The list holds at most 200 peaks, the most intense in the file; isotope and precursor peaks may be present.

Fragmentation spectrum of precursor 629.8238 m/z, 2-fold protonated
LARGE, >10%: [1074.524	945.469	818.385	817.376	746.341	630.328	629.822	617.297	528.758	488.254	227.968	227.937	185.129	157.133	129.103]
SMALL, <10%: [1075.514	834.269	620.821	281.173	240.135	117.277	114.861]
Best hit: ALEKAEENAQR
Estimated confidence: 0.99
PTMs: none
Theoretical neutral mass: 1257.6313 Da
Mass error: +1.4 ppm
Share of listed intensity explained: 59%
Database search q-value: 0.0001
Neutral mass: 1257.633 Da
Residues the ladder does not order: A1-L2, N8-R11
Matched peaks: 817.376 -> y7 | 630.328 -> parent++ isotope | 629.822 -> parent++ | 157.133 -> a2 | 818.385 -> y7 isotope | 746.341 -> y6 | 617.297 -> y5 | 945.469 -> y8 | 528.758 -> y9-H2O++ | 488.254 -> y4 | 1074.524 -> y9 | 185.129 -> b2 | 620.821 -> parent-H2O++

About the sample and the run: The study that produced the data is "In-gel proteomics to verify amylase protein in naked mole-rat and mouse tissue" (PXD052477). Species in the dataset: Mus musculus and Heterocephalus glaber. Recorded for this sample: extract: in-gel tryptic digest. The peptides result from digestion with trypsin. MS2 spectra: HCD, acquired on Orbitrap Exploris 480.